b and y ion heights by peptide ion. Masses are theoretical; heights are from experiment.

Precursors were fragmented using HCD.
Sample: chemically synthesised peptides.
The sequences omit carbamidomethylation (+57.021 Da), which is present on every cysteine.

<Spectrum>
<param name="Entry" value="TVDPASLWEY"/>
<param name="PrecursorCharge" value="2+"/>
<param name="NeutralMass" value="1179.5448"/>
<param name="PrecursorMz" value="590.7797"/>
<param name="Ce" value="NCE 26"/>
<m_z>182.081 201.123 311.124 484.240 497.203 571.272 684.356 865.409 870.436 999.478</m_z>
<ab>1000 274 137 126 163 145 613 135 472 348</ab>
<annotation>"y1" "b2" "y2" "b5" "y3" "b6" "b7" "y7" "b8" "b9"</annotation>
</Spectrum>

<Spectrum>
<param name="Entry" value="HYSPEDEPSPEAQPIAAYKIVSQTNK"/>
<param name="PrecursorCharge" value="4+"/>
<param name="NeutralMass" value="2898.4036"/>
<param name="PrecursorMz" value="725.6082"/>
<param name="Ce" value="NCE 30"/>
<m_z>147.113 301.130 365.146 388.162 478.193 577.294 614.257 620.007 649.018 676.362 681.369 716.912 729.284 780.941 789.446 816.459 858.326 880.981 929.507 973.023 1021.549 1042.411 1080.605 1151.642 1222.679 1432.816</m_z>
<ab>53 130 31 35 52 107 124 1000 32 121 118 403 356 121 118 310 723 144 866 188 237 128 45 64 109 200</ab>
<annotation>"y1" "b2" "b6^2+" "b3" "b8^2+" "y5" "b5" "y17^3+" "y18^3+" "y6" "y19^3+" "y13^2+" "b6" "y14^2+" "y7" "y15^2+" "b7" "y16^2+" "y17^2+" "y18^2+" "y19^2+" "b9" "y9" "y10" "y11" "y13"</annotation>
</Spectrum>

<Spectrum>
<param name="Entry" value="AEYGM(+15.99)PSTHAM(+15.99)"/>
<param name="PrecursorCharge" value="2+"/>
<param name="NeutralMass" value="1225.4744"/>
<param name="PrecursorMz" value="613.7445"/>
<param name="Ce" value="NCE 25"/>
<m_z>166.053 201.087 237.090 330.145 364.150 374.149 403.662 421.172 432.173 475.197 495.703 513.705 562.229 568.207 578.226 659.282 752.292 806.317 853.340 863.339 990.399 1026.402</m_z>
<ab>53 201 24 6 55 27 71 72 15 29 4 490 24 187 24 1000 4 91 5 333 7 193</ab>
<annotation>"y1" "b2" "y2" "y6^2+" "b3" "y3" "y7^2+" "b4" "y8^2+" "y4" "b9^2+" "y9^2+" "y5" "b5" "y10^2+" "y6" "b7" "y7" "b8" "y8" "b9" "y9"</annotation>
</Spectrum>

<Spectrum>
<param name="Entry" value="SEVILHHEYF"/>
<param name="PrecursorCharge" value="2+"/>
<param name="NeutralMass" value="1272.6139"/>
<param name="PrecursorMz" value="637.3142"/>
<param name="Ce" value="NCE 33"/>
<m_z>166.086 217.082 316.150 329.150 408.722 423.201 429.234 473.243 479.743 529.277 542.318 554.775 593.798 595.251 679.377 732.310 816.436 845.394 945.479 958.478 1057.547 1108.542</m_z>
<ab>185 1000 496 98 46 18 87 131 22 63 25 71 15 344 62 221 92 189 118 160 124 15</ab>
<annotation>"y1" "b2" "b3" "y2" "b7^2+" "y6^2+" "b4" "b8^2+" "y7^2+" "y8^2+" "b5" "b9^2+" "y9^2+" "y4" "b6" "y5" "b7" "y6" "b8" "y7" "y8" "b9"</annotation>
</Spectrum>